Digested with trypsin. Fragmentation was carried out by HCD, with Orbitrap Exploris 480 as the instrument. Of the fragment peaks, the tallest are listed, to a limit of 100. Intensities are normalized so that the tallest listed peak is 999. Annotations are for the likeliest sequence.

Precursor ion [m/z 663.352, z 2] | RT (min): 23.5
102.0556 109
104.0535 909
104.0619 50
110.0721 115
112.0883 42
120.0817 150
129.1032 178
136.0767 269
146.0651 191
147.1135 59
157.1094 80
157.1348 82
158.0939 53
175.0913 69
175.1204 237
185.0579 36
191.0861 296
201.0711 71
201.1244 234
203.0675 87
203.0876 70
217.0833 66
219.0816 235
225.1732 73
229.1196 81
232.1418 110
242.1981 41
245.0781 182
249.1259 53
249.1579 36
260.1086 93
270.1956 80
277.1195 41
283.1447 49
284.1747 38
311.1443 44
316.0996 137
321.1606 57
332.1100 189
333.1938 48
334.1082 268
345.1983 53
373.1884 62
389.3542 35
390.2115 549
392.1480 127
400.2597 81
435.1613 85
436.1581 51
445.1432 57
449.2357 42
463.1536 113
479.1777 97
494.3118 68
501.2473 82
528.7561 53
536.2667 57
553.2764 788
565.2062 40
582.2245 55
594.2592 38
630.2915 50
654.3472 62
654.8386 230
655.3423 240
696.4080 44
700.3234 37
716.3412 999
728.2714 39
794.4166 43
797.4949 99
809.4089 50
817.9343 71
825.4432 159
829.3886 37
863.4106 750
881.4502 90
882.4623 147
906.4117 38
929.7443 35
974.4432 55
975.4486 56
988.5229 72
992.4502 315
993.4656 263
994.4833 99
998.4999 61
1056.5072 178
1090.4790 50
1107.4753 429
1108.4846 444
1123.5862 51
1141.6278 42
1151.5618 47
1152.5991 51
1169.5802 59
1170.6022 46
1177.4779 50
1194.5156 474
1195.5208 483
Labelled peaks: y1 +R at 175.12 | y3 +YY at 501.25 | y4 +E at 630.29 | y8 at 1056.51 | y8²⁺ at 528.76 | y9 +I at 1169.58 | b2 +RI at 270.20 | b6 at 696.41 | b7 +E at 825.44 | b8 +Y at 988.52 | b9 +Y at 1151.56 | y1-H2O at 157.11 | y1-NH3 at 158.09 | y2-NH3 at 321.16 | a2 at 242.20 | a9 at 1123.59 | precursor-H2O²⁺ at 654.35 | precursor-NH3²⁺ at 654.84 | imm(E) at 102.06 | imm(R-NH3) at 112.09 | imm(Y) at 136.08 | precursor-NH3²⁺ iso1 at 655.34
Assignment: RIPSIEEYYR
Confidence: probable
Runners-up: n/a
Mods: none
Bonds covered: 6 of 9
Measured neutral mass: 1324.689 Da
Residues whose order the peaks leave open: P3-E6
Probable second peptide in the scan: MSDEFYYGTGR/2 at m/z 663.28, with b2 at 219.08 | y2 at 232.14 | b3 at 334.11 | y4 at 390.21 | b4 at 463.15 | y5 at 553.28 | y6 at 716.34 | y7 at 863.41 | y8 at 992.45 | y9 at 1107.48 | y10 at 1194.52